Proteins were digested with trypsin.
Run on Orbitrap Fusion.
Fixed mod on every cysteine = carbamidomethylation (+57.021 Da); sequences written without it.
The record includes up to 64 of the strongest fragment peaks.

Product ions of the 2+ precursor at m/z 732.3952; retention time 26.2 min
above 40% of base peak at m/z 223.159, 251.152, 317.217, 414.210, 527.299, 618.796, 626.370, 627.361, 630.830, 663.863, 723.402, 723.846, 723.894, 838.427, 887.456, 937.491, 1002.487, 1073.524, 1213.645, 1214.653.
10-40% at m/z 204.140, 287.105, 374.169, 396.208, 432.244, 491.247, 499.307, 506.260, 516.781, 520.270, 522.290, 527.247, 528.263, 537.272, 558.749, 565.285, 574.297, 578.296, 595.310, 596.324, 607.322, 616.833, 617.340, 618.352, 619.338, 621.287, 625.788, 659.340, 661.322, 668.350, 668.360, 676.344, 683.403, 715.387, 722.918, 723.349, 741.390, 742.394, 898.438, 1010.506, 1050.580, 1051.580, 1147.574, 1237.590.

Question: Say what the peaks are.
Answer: 223.159 a2 | 251.152 b2 | 317.217 y3 | 396.208 b3-H2O | 414.210 b3 | 432.244 y4 | 491.247 int YLVD | 506.260 int VDKY | 516.781 b8²⁺ | 527.299 b4 | 565.285 b9-H2O²⁺ | 574.297 b9²⁺ | 595.310 y5 | 607.322 y10²⁺ | 626.370 b5 | 630.830 b10²⁺ | 659.340 b11²⁺ | 663.863 y11²⁺ | 723.402 y6 | 723.894 precursor-NH3²⁺ | 741.390 b6 | 838.427 y7 | 937.491 y8 | 1050.580 y9 | 1147.574 b9 | 1213.645 y10 | 1214.653 y10 iso1

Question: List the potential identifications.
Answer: HLYLVDKYDIGK
Estimated confidence: 0.99

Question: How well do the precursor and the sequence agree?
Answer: We calculate m/z 732.3983, so the error is -4.2 ppm.